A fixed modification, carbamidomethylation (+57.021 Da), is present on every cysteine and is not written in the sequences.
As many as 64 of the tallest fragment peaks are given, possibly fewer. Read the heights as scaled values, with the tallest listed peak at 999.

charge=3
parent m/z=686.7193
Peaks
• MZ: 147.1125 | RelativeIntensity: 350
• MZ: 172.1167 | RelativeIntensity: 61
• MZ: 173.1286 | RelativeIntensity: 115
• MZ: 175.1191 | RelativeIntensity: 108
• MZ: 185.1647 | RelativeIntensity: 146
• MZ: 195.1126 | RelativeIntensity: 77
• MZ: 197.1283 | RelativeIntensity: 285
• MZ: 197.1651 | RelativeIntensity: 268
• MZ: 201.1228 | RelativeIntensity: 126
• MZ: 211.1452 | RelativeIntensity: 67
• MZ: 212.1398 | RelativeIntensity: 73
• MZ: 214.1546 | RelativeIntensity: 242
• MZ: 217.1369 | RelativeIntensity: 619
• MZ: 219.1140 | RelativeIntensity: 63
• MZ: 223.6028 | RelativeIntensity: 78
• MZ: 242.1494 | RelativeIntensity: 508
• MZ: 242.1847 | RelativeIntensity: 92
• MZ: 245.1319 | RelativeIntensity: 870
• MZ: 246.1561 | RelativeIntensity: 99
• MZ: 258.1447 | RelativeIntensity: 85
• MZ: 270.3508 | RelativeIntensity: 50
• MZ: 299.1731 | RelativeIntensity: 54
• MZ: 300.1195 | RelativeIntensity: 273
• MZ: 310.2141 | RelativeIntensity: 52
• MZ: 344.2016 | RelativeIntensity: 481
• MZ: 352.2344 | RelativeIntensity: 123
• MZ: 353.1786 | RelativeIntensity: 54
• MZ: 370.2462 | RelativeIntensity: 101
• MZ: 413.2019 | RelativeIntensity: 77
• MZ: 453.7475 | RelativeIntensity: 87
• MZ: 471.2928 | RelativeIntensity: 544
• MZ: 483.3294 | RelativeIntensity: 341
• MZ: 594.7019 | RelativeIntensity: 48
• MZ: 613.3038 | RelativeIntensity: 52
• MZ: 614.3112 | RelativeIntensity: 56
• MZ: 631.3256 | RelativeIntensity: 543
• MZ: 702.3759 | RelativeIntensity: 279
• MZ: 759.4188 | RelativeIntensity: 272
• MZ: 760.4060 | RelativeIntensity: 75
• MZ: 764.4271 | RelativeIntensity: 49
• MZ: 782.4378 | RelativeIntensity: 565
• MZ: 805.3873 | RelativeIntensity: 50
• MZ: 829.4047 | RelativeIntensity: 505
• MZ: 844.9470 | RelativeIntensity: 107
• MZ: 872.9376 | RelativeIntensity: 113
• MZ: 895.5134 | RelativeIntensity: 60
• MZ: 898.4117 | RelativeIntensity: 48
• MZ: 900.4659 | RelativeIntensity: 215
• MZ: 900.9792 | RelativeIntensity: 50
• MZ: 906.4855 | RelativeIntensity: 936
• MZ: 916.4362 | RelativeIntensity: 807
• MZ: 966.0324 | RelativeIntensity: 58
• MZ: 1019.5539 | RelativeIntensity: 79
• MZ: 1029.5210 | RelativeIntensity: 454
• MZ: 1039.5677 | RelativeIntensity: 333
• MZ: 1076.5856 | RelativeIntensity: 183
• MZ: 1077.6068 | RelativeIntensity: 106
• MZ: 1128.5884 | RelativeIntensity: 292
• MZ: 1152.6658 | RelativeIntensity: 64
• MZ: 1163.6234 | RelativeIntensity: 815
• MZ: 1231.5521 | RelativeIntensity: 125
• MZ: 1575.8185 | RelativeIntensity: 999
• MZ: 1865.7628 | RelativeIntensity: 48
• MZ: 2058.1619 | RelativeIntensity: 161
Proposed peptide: KIQLPDSISGIFKCPNLK (99%)
Modified residues: only the fixed ones; Calculated mass: 2057.1343 Da; Mass error: +0.8 ppm; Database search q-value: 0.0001; Protein match: Aspartate carbamoyltransferase regulatory chain (pyrI, A0A060HMZ9); Location: 97-114; Observed mass: 2057.136 Da
Identified fragments:
* 147.11 = y1
* 471.29 = y4
* 631.33 = y5
* 759.42 = y6
* 906.49 = y7
* 453.75 = y7++
* 1019.55 = y8
* 1076.59 = y9
* 1163.62 = y10
* 1575.82 = y14
* 844.95 = y15++
* 242.18 = b2
* 370.25 = b3
* 483.33 = b4
* 782.44 = b7
* 895.51 = b8
* 1039.57 = b10
* 1152.67 = b11
* 900.47 = y16-NH3++
* 352.23 = b3-H2O
* 764.43 = b7-H2O
* 173.13 = int SI-CO
* 201.12 = int SI
* 211.15 = int LP
* 214.15 = int IQ-CO
* 242.15 = int IQ
* 258.14 = int ISG
* 300.12 = int PDS
* 413.20 = int LPDS

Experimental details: Organism of origin: Nitrososphaera viennensis EN76. Protein cleavage by trypsin. The mass spectrometer used for acquisition was Q Exactive Plus. The software merged each recognised isotope cluster into one peak at charge 1.